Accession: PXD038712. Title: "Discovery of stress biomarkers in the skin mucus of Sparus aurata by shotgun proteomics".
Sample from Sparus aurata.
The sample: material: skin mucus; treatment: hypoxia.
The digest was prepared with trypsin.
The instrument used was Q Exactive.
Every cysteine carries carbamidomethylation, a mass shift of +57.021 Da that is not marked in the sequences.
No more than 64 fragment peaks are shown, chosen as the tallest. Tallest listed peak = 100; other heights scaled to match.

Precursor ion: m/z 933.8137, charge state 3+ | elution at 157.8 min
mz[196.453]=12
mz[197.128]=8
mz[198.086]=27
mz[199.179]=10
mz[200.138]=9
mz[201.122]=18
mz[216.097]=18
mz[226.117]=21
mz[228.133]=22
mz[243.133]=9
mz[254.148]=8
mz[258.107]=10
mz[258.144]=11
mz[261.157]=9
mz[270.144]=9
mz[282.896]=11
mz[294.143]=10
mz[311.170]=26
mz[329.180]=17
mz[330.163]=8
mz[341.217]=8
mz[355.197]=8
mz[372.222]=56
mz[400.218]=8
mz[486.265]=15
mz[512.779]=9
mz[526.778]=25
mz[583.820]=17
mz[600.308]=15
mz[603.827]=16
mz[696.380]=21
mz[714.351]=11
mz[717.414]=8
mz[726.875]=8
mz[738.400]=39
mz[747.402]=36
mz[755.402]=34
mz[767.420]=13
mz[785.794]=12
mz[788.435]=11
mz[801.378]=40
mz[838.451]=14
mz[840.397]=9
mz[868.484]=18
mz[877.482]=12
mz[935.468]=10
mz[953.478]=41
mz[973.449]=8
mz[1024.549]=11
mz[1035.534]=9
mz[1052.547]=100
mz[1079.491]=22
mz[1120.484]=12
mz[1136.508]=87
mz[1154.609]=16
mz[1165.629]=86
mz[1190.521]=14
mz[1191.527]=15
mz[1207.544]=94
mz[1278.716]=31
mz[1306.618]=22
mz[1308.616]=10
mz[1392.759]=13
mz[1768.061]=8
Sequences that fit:
  LFGQHIAADVILNTVAGFMSNNNPQK [99%]
PTMs: none
Chemical formula: C124H195N35O37S
Intensity explained: 78%
Bond coverage: 18 of 25
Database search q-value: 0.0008
Source protein: Torsin family 1 (A0A671WC10)
Protein positions: 67-92
Observed mass: 2798.419 Da
Order not fixed by the main ion series: L1-F2, G3-I6, F18-M19, P24-K26
Identified fragments: 198.086: int. NT-H2O, 200.138: int. LN-CO, 201.122: int. TV, 216.097: int. NT, 226.117: int. PQ, 228.133: int. LN, 258.107: int. AAD, 258.144: y2-NH3, 261.157: b2, 311.170: int. LNT-H2O, 329.180: int. LNT, 341.217: int. ILN, 355.197: y3-NH3, 372.222: y3, 486.265: y4, 526.778: b10 2+, 600.308: y5, 696.380: b6, 714.351: y6, 738.400: b14-H2O 2+, 747.402: b14 2+, 767.420: b7, 788.435: b15-NH3 2+, 801.378: y7, 838.451: b8, 935.468: b9-H2O, 953.478: b9, 1024.549: a10, 1052.547: b10, 1079.491: y9, 1136.508: y10, 1165.629: b11, 1190.521: y11-NH3, 1191.527: y11-NH3 isotope, 1207.544: y11, 1278.716: b12, 1306.618: y12, 1392.759: b13